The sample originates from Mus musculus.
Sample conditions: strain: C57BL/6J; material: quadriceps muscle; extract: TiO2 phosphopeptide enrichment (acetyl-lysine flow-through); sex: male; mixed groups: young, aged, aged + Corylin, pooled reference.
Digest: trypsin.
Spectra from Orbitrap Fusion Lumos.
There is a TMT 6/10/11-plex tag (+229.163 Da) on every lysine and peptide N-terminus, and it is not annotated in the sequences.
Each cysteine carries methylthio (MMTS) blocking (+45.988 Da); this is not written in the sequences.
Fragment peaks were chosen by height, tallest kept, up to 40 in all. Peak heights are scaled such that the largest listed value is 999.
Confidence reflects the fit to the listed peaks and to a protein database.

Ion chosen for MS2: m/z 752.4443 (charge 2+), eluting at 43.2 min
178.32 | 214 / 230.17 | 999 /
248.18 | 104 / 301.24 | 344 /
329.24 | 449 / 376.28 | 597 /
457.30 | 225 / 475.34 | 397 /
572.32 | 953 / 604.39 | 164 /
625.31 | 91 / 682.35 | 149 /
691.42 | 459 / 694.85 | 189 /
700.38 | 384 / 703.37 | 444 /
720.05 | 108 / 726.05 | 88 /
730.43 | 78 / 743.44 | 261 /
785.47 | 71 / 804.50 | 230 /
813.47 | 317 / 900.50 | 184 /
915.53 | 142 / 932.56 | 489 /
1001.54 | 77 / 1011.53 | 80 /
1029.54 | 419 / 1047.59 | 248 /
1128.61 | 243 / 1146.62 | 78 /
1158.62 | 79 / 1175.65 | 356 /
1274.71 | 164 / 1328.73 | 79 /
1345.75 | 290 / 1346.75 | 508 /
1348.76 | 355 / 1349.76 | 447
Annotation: 230.17 [tag ion]; 301.24 [a1]; 329.24 [b1]; 376.28 [y1]; 457.30 [b2]; 475.34 [y2]; 572.32 [b3]; 604.39 [y3]; 691.42 [y4]; 700.38 [b4]; 743.44 [parent-H2O++]; 785.47 [a5]; 804.50 [y5]; 813.47 [b5]; 900.50 [b6]; 915.53 [y6-NH3]; 932.56 [y6]; 1001.54 [a7]; 1011.53 [b7-H2O]; 1029.54 [b7]; 1047.59 [y7]; 1128.61 [b8]; 1158.62 [y8-NH3]; 1175.65 [y8]
Sequence: VQDQLSEVK (prob. 99%)
Error: +2.0 ppm | Backbone bonds with an ion: 8 of 8 | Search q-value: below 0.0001 | Order not shown by the fragments: none